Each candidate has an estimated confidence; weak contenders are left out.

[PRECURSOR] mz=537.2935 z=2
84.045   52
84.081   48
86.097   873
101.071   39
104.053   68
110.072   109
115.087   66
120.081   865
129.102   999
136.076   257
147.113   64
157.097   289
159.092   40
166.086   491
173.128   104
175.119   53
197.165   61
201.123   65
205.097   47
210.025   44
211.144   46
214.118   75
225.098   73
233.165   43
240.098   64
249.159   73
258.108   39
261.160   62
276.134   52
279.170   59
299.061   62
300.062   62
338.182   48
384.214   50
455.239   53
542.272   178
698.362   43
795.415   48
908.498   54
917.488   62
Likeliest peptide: GVGFIHSPLF
Conf.: very high
Chemical formula: C53H76N12O12
Calculated monoisotopic mass: 1072.5706 Da
Intensity explained: 73%
Source protein: Sulfatase N-terminal domain-containing protein (PLOB_00043417, A0ABN8PGX6)
Location: 277-286
Precursor neutral mass: 1072.572 Da
Peak identities: y1 +F (166.086), y2 +L (279.170), y8 (917.488), b2 +GV (157.097), b3 +G (214.118), b7 (698.362), b8 +P (795.415), b9 +L (908.498), y2-H2O (261.160), a2 (129.102), int GF (205.097), int PL (211.144), int HS (225.098), int IHS (338.182), int GFIH (455.239), immonium L/I (86.097), immonium H (110.072), immonium F (120.081)

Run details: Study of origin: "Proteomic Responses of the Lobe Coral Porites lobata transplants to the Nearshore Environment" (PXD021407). The origin of the sample is Porites lobata. Sample conditions: material: coral fragment; extract: host S9 post-mitochondrial protein fraction, tryptic digest. Digestion of the proteins employed trypsin. Acquisition details: instrument Q Exactive, fragmentation HCD.